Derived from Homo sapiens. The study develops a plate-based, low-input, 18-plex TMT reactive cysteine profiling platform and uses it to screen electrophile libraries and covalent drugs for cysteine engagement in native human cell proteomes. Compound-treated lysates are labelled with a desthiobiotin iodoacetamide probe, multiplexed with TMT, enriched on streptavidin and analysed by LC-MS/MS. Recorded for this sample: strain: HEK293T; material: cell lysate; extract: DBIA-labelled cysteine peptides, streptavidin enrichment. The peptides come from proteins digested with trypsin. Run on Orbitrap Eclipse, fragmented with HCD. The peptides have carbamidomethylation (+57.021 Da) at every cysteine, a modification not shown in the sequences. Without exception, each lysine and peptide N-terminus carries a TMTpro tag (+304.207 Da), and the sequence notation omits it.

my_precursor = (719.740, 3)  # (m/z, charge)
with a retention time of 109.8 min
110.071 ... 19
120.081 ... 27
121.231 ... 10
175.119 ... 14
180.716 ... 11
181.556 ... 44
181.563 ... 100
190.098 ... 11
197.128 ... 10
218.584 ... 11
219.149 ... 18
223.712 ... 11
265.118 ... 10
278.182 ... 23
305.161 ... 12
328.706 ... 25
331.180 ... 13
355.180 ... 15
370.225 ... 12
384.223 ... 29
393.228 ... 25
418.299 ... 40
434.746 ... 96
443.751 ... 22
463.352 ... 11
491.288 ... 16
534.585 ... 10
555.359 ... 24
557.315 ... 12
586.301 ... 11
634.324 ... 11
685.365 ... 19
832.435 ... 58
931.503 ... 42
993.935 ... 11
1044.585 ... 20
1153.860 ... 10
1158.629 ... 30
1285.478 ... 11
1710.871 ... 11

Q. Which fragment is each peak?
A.
175.119  y1 +R
586.301  y4 +TYF
685.365  y5 +V
832.435  y6 +F
931.503  y7 +V
1044.585  y8 +I
1158.629  y9 +N
418.299  b1 +L
555.359  b2 +H
278.182  b2++
328.706  b3++ +T
393.228  b4++ +E
443.751  b5++ +T
557.315  b7++ +LN
305.161  y2-NH3
384.223  b4-H2O++
434.746  b5-H2O++
491.288  b6-H2O++
265.118  TY internal
110.071  H immonium
120.081  F immonium

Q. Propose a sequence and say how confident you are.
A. LHTETLNIVFVTYFR - 99%

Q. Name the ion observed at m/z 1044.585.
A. That peak, m/z 1044.585, is y8: the last 8 residues (IVFVTYFR), charge 1+.

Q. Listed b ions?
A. b1, b2, b3, b4, b5 and b7.

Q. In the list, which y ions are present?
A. y1, y4, y5, y6, y7, y8 and y9.